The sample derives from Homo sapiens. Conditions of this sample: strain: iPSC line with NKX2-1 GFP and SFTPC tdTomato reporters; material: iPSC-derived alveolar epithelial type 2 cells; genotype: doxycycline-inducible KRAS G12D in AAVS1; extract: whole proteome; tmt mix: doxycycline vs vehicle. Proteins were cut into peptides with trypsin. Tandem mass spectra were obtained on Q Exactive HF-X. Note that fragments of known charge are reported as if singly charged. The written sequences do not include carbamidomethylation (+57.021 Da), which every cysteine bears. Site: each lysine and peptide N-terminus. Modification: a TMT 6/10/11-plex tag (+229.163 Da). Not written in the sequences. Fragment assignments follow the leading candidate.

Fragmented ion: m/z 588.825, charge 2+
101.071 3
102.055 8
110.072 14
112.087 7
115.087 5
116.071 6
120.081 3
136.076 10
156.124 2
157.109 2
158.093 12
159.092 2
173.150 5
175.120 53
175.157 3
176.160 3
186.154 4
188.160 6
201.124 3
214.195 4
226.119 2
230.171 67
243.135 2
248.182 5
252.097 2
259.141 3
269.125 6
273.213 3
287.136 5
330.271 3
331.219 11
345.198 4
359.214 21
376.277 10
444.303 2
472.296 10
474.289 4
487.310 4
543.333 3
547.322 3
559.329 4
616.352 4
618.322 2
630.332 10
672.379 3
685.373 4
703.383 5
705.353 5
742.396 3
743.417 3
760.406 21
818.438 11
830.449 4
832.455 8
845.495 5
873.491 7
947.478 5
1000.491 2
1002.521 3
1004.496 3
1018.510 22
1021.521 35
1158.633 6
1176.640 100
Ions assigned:
y1: 175.120
y6: 618.322
y7: 705.353
y8: 818.438
b1: 359.214
b2: 472.296
b3: 559.329
b4: 616.352
b5: 703.383
b6: 760.406
b7: 873.491
y1-H2O: 157.109
y1-NH3: 158.093
y2-NH3: 287.136
b5-H2O: 685.373
b6-H2O: 742.396
a1: 331.219
a2: 444.303
a7: 845.495
precursor: 1176.640
immonium E: 102.055
immonium R-NH3: 112.087
whole tag: 230.171
Sequence: ELSGSGLER
Assignment confidence: 99%
Other contenders: none
Mods: only the fixed ones
Formula: C46[13C]4H86N13[15N]O18
Calculated monoisotopic mass: 1175.6349 Da
Protein: Conserved oligomeric Golgi complex subunit 8 (COG8, Q96MW5)
Organism: Homo sapiens
Stretches of unproven order: none